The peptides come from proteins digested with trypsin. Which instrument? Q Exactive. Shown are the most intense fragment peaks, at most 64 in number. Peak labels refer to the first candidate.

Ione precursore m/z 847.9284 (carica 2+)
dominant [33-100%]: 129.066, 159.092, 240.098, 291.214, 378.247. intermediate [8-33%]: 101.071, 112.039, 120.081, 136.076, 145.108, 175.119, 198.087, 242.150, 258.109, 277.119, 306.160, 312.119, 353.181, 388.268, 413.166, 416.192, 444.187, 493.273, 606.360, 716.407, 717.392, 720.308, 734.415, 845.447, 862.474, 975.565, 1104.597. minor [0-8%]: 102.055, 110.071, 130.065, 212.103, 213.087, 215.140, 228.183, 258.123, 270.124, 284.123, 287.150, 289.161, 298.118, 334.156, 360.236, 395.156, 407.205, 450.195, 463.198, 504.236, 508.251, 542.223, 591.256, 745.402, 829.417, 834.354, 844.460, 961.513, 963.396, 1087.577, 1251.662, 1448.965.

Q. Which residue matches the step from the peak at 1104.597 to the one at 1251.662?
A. It works out to 147.065, which fits phenylalanine (F) (residue mass 147.068).

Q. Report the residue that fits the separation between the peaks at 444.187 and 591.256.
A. Difference 147.069, in line with phenylalanine (F) (residue mass 147.068).

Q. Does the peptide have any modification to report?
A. Yes. The peptide carries the following: acetylation on the N-terminus and an iTRAQ 4-plex tag on K12.

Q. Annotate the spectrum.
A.
y1 +K(itraq4): 291.214
y2 +S: 378.247
y3 +D: 493.273
y4 +L: 606.360
y5 +Q: 734.415
y6 +Q: 862.474
y7 +L: 975.565
y8 +E: 1104.597
y9 +F: 1251.662
b2 +(ac)-SQ: 258.109
b3 +W: 444.187
b4 +F: 591.256
y2-H2O: 360.236
y5-H2O: 716.407
y5-NH3: 717.392
y6-H2O: 844.460
y6-NH3: 845.447
y8-NH3: 1087.577
b2-H2O: 240.098
a1: 102.055
a3: 416.192
internal-LQ: 242.150
internal-FE: 277.119
internal-WF-CO: 306.160
internal-WF: 334.156
internal-WFE: 463.198
imm. Q: 101.071
imm. F: 120.081
imm. W: 159.092
intact tag: 145.108

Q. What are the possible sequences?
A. (ac)-SQWFELQQLDSK(itraq4)
Conf.: 99%